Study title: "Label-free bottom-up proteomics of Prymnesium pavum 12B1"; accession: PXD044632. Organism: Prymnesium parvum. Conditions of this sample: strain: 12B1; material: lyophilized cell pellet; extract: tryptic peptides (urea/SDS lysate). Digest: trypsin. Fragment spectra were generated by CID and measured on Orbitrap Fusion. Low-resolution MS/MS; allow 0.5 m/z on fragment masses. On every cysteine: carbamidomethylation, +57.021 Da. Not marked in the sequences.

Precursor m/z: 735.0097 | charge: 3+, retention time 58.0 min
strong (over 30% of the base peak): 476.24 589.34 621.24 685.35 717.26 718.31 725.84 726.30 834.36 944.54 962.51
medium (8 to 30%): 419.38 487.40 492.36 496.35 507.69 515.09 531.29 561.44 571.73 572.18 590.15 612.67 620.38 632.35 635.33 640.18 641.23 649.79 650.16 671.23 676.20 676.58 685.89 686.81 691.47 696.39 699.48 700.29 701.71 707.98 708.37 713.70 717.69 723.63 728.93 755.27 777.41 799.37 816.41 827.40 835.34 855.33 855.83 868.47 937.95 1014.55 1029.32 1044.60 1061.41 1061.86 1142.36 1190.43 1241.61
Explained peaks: 476.24 is y5 | 589.34 is y6 +I | 777.41 is y8 +TS | 834.36 is y9 +G | 962.51 is y11 +GA | 531.29 is y12²⁺ +V | 755.27 is b6 | 571.73 is b9²⁺ +NCI | 1241.61 is b10 +V | 621.24 is b10²⁺ | 649.79 is b11²⁺ +G | 685.35 is b12²⁺ +A | 816.41 is y9-H2O | 1029.32 is b8 or b20²⁺ | 590.15 is y6 13C | 835.34 is y9 13C
Putative peptide: SCELQHNCIVGAGTSIGNASK
Match confidence: almost certain, 99%
Modifications: only the fixed ones; Elemental formula: C88H147N29O33S2; Monoisotopic mass: 2202.0158 Da; Mass error: -3.8 ppm; Share of listed intensity explained: 30%; Bond coverage: 8 of 20; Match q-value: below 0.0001; Protein match: Translation initiation factor eIF2B subunit epsilon (AB1Y20_011217, A0AB34IPG7); Protein positions: 329-349; Precursor neutral mass: 2202.007 Da; Residues whose order the peaks leave open: S1-H6, N7-I9, T14-S15, G17-K21